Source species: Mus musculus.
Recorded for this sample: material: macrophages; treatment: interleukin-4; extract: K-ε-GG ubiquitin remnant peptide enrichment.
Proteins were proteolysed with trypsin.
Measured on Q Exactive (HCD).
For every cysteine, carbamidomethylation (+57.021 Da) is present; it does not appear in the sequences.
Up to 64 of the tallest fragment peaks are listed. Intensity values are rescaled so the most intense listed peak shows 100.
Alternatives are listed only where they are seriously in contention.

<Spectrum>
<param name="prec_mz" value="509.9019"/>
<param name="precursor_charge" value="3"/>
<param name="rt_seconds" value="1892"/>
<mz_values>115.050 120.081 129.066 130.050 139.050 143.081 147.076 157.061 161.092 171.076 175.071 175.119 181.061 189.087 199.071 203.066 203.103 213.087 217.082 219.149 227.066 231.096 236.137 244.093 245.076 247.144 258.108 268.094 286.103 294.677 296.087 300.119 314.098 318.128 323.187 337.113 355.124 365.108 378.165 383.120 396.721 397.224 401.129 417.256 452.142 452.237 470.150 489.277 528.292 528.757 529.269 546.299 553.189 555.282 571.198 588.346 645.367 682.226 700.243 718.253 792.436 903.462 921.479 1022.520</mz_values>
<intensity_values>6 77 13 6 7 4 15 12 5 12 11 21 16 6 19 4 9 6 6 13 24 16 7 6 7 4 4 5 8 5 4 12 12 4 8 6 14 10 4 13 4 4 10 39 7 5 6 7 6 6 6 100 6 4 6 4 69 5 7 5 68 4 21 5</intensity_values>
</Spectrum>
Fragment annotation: 175.12 = y1, 417.26 = y2, 546.30 = y3, 645.37 = y4, 323.19 = y4 2+, 792.44 = y5, 396.72 = y5 2+, 921.48 = y6, 1022.52 = y7, 555.28 = y8 2+, 245.08 = b2, 528.29 = y3-H2O, 529.27 = y3-NH3, 903.46 = y6-H2O, 452.24 = y6-H2O 2+, 227.07 = b2-H2O, 314.10 = b3-H2O, 401.13 = b4-H2O, 718.25 = b7-H2O, 217.08 = a2, 147.08 = SS-CO internal, 157.06 = SS-H2O internal, 161.09 = ST-CO internal, 171.08 = ST-H2O internal, 175.07 = SS internal, 189.09 = ST internal, 203.07 = DS internal, 203.10 = TE-CO internal, 213.09 = TE-H2O internal, 219.15 = FV-CO internal, 231.10 = TE internal, 247.14 = FV internal, 300.12 = STE-H2O internal, 318.13 = STE internal, 378.17 = TEF internal, 120.08 = imm. F
Best match: EDSSSTEFVEK[GG]R (prob. 99%)
Calculated mass: 1526.6849 Da | Precursor mass error: -0.7 ppm | Intensity explained: 75% | Bond coverage: 9 of 11 | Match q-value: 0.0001 | Protein's organism: Mus musculus | Measured neutral mass: 1526.684 Da